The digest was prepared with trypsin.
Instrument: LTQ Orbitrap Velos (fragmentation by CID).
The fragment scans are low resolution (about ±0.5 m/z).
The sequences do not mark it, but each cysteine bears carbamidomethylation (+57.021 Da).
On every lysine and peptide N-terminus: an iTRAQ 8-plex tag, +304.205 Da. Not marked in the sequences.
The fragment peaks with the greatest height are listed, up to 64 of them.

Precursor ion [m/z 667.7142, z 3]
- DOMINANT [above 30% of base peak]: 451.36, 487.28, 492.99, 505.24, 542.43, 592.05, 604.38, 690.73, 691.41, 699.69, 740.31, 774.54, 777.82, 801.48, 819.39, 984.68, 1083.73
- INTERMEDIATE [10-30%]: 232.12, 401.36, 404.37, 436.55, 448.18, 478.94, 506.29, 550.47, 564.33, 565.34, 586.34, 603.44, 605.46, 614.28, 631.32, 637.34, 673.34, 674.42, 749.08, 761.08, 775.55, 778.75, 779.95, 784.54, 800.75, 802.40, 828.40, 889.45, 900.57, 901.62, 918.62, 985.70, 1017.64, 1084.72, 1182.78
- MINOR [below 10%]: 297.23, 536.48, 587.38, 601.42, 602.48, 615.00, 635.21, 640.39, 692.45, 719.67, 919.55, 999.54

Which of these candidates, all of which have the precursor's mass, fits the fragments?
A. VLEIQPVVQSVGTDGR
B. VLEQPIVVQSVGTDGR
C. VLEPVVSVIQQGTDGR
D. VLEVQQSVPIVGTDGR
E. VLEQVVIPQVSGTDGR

B: VLEQPIVVQSVGTDGR.

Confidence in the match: 0.99
Fragment matches:
232.12	y2
404.37	b1
448.18	y4
487.28	y5-H2O
492.99	b6++
505.24	y5
506.29	y5 M+1
542.43	b7++
586.34	y6-H2O
592.05	b8++
604.38	y6
614.28	y12++
673.34	y7-H2O
690.73	b10-H2O++
691.41	y7
692.45	y7 M+1
699.69	b10++
749.08	b11++
774.54	b4
775.55	b4 M+1
777.82	b12++
819.39	y8
828.40	b13++
918.62	y9
919.55	y9 M+1
984.68	b6
985.70	b6 M+1
999.54	y10-H2O
1017.64	y10
1083.73	b7
1084.72	b7 M+1
1182.78	b8